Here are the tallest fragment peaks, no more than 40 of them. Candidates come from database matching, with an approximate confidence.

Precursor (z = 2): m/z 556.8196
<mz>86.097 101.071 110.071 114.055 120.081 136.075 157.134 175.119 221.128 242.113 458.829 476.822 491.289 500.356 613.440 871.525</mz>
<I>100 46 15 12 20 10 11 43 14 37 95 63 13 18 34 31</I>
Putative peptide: (ac)-AQEEIVIIR
How sure: very strong
Calculated mass: 1111.6237 Da
Precursor error: +0.8 ppm
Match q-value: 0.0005
Residues the ladder does not order: V6-I8
Identified fragments: [(86.10, "immonium L/I"), (101.07, "immonium Q"), (114.06, "b1"), (175.12, "y1"), (242.11, "b2"), (491.29, "y8-H2O²⁺"), (500.36, "y4"), (613.44, "y5"), (871.53, "y7")]

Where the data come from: The sample was sourced from Xenopus laevis. Digestion enzyme: trypsin. MS/MS acquired on Q Exactive Plus.